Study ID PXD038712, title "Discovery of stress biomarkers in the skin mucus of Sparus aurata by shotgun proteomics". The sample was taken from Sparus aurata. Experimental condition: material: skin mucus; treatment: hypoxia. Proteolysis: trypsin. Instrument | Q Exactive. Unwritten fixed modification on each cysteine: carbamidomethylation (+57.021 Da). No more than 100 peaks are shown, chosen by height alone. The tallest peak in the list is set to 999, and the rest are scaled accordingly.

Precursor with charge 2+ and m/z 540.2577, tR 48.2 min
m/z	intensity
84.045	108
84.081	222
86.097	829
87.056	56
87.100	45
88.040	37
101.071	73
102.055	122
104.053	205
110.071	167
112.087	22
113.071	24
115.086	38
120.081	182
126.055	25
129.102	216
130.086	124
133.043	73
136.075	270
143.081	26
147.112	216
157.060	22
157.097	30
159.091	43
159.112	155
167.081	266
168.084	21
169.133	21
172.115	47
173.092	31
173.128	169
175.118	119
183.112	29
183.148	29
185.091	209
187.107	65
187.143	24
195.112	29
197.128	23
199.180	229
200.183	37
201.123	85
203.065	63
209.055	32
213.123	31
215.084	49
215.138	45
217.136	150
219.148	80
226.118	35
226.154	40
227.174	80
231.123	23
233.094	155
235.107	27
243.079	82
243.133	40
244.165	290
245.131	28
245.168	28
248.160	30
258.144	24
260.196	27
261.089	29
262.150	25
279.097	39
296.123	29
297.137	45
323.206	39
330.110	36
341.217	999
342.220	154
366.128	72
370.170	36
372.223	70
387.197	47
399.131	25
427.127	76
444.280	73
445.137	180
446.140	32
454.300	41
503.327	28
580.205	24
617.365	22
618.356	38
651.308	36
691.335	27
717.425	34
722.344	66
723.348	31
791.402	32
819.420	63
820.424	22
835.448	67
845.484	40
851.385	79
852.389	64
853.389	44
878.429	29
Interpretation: EMSDYIPPK
Estimated probability: 99%
Mods: none | Elemental formula: C48H74N10O16S | Theoretical neutral mass: 1078.5005 Da | Explained intensity: 54% | Cleavages seen: 6 of 8 | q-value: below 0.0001 | From protein: High mobility group protein B2 (hmgb2b, A0A671UKL0) | Location: 74-82 | Protein's organism: Sparus aurata | Order not shown by the fragments: E1-M2, S3-D4
Peak identities: 84.045 immonium E-H2O, 84.081 immonium K-NH3, 86.097 immonium L/I, 87.100 immonium L/I iso1, 88.040 immonium D, 102.055 a1, 104.053 immonium M, 129.102 y1-H2O, 130.086 y1-NH3, 136.075 immonium Y, 147.112 y1, 195.112 int. PP, 203.065 int. SD, 226.154 y2-H2O, 233.094 a2, 243.079 b2-H2O, 244.165 y2, 245.168 y2 iso1, 261.089 b2, 279.097 int. DY, 323.206 y3-H2O, 330.110 b3-H2O, 341.217 y3, 342.220 y3 iso1, 366.128 int. SDY, 445.137 b4-H2O, 446.140 b4-H2O iso1, 454.300 y4, 617.365 y5, 819.420 y7, 820.424 y7 iso1